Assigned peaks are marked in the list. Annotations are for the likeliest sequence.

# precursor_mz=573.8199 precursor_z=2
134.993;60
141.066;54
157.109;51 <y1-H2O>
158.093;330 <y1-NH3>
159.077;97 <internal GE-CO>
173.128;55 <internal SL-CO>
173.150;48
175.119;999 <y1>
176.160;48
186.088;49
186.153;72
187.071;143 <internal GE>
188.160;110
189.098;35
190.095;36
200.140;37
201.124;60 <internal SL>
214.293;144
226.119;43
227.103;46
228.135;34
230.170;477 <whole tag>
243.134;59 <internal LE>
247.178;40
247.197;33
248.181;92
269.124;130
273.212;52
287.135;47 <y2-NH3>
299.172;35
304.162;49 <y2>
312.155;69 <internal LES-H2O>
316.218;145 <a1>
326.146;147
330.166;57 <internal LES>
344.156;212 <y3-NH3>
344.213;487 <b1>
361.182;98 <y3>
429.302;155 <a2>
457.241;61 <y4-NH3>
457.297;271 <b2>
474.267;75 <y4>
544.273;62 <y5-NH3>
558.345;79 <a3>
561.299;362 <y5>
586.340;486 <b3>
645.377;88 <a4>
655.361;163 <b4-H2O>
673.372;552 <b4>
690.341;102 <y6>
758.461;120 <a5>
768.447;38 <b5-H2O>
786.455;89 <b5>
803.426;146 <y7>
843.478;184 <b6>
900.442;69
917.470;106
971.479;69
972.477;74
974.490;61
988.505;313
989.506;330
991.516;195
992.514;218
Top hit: [+229.1629]-NLESLGER - secure, 99%
Precursor mass error: +0.8 ppm
Intensity explained: 70%
Neutral mass: 1145.625 Da
Order taken from the database: none

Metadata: Organism: Mus musculus. The sample: run type: fraction series; material: hippocampus; time: 12 months of age; extract: RIPA-insoluble fraction (8 M urea, 2% SDS); tmt mix: wild type and N40K transgenic; fraction: 34. Digestion: trypsin. The instrument was Q Exactive HF, and the fragmentation method was HCD.